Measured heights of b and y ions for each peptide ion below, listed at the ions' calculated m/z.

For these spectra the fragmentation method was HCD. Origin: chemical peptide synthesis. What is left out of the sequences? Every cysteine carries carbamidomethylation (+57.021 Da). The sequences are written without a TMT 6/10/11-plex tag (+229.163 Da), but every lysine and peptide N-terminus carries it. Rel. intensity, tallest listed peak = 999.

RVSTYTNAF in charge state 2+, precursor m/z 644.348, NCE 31
```text
• 166.086 | 160 (y1)
• 237.123 | 120 (y2)
• 337.213 | 30 (b4(2+))
• 351.166 | 10 (y3)
• 386.271 | 40 (b1)
• 418.745 | 70 (b5(2+))
• 469.269 | 190 (b6(2+))
• 485.340 | 10 (b2)
• 526.290 | 999 (b7(2+))
• 561.809 | 420 (b8(2+))
• 572.372 | 10 (b3)
• 673.419 | 20 (b4)
• 836.483 | 50 (b5)
• 937.530 | 70 (b6)
• 1051.573 | 100 (b7)
• 1122.610 | 30 (b8)
```

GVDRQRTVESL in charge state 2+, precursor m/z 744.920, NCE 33
```text
• 471.278 | 400 (b6(2+))
• 494.780 | 599 (y8(2+))
• 501.287 | 999 (b3)
• 635.857 | 999 (b9(2+))
• 679.373 | 599 (b10(2+))
• 988.553 | 400 (y8)
```

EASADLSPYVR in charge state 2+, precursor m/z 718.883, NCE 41
```text
• 175.119 | 649 (y1)
• 274.187 | 70 (y2)
• 359.213 | 390 (b1)
• 430.250 | 170 (b2)
• 437.251 | 20 (y3)
• 517.282 | 460 (b3)
• 534.303 | 190 (y4)
• 588.319 | 150 (b4)
• 621.336 | 80 (y5)
• 703.346 | 999 (b5)
• 734.420 | 579 (y6)
• 816.430 | 210 (b6)
• 849.446 | 50 (y7)
• 903.462 | 240 (b7)
• 920.484 | 30 (y8)
• 1007.516 | 50 (y9)
• 1078.553 | 120 (y10)
• 1163.578 | 10 (b9)
```